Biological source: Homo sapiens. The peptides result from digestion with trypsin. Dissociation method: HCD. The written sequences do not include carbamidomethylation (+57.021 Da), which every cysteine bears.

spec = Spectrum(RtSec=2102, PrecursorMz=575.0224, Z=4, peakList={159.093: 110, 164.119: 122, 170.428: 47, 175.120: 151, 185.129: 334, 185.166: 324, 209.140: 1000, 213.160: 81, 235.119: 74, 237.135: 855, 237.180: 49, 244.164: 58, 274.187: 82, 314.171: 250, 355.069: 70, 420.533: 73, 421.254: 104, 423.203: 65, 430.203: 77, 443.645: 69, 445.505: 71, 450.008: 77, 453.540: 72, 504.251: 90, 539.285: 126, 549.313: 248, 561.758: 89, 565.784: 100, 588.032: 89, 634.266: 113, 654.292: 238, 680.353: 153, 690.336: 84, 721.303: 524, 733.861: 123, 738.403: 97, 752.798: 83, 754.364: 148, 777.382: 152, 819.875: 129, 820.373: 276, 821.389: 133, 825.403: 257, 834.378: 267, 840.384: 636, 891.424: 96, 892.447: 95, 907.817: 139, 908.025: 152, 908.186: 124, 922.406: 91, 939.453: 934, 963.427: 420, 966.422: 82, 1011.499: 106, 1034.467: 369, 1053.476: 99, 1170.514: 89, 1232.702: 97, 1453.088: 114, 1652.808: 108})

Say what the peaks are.
175.120 y1+ +R
274.187 y2+ +V
421.254 y3+ +F
549.313 y4+ +Q
680.353 y5+ +M
840.384 y6+ +C
939.453 y7+ +V
1170.514 y9+ +CA
654.292 y10++ +H
819.875 y13++ +PPH
237.135 b2+ +HV
453.540 b12+++
504.251 b5-H2O+
1053.476 b18-NH3++
209.140 a2+
235.119 internal-HP

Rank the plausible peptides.
HVPTSHPPHHCAVCMQFVR 99%

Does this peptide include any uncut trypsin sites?
No missed sites.

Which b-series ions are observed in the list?
b2 and b12.